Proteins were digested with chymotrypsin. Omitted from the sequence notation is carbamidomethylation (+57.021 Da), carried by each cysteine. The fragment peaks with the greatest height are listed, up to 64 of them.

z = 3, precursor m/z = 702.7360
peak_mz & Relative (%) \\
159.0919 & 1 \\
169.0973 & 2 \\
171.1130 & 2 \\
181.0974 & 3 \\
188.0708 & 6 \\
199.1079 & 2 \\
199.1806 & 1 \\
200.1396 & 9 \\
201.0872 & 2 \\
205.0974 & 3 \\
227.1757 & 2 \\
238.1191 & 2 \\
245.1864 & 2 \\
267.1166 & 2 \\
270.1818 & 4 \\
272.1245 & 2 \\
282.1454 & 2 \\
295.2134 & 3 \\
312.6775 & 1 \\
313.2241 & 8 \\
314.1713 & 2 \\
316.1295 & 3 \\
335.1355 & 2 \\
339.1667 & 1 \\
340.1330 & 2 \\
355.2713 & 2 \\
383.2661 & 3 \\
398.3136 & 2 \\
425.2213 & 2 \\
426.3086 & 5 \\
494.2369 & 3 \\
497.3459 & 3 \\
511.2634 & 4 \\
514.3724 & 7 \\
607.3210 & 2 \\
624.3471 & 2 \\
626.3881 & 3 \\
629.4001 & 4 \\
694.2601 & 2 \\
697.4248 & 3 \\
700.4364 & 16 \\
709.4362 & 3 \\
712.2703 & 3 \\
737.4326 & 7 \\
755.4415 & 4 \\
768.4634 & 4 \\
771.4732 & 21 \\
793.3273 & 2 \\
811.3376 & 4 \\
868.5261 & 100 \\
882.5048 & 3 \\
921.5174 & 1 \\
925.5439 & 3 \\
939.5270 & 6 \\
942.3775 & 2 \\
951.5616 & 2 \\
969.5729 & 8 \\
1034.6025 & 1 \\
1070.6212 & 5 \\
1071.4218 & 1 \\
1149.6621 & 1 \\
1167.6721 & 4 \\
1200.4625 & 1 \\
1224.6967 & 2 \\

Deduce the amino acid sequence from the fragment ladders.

In neutral form, the 3+ precursor at m/z 702.7360 has a mass of 2105.186 Da.

y ladder, starting at 19.018 for water plus a proton, read from the C-terminus:
y2 245.1864: +226.1686 = maybe L/I + L/I
y4 514.3724: +269.1860 = possibly L/I + R (order not shown)
y5 629.4001: +115.0277 = D
y6 700.4364: +71.0363 = A
y7 771.4732: +71.0368 = A
y8 868.5261: +97.0529 = P
y9 969.5729: +101.0468 = T
y10 1070.6212: +101.0483 = T
y11 1167.6721: +97.0509 = P
y12 1224.6967: +57.0246 = G
Step from the final y ion to the whole peptide (MH+): 881.50 = a stretch that the mass alone does not identify

b series read N-terminus first; origin at a proton (1.007):
b2 200.1396: +199.1323 = possibly A + K (order not shown)
b3 313.2241: +113.0845 = L/I
b4 426.3086: +113.0845 = L/I
b5 497.3459: +71.0373 = A
b6 626.3881: +129.0422 = E
b7 697.4248: +71.0367 = A
b8 768.4634: +71.0386 = A
b9 882.5048: +114.0414 = N
b10 939.5270: +57.0222 = G

Result: [199.1323 Da]LLAEAANGPTTPAAD[269.1860 Da][226.1686 Da], incomplete where a mass is shown. L stands for leucine or isoleucine, which have the same mass.

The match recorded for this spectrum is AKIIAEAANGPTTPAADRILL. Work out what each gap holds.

199.1323: AK, 199.132 by calculation
269.1860: RI, 269.185 by calculation
226.1686: LL, 226.168 by calculation
The peptide's calculated mass is 2105.184 Da.

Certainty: firm, 99%
Peaks accounted for:
868.5261: y8
771.4732: y7
700.4364: y6
200.1396: b2
969.5729: y9
313.2241: b3
514.3724: y4
939.5270: b10
1070.6212: y10
426.3086: b4
1167.6721: y11
768.4634: b8
629.4001: y5
511.2634: internal PAADR
497.3459: b5
295.2134: b3-H2O
626.3881: b6
697.4248: b7
882.5048: b9
181.0974: internal PT-H2O
201.0872: internal AE
272.1245: internal AEA
624.3471: internal PAADRI
169.0973: internal PA
951.5616: y9-H2O
199.1079: internal PT
1224.6967: y12
398.3136: a4
355.2713: internal KII
314.1713: internal IAE
171.1130: internal PT-CO
245.1864: y2
227.1757: y2-H2O
921.5174: b10-H2O
1149.6621: y11-H2O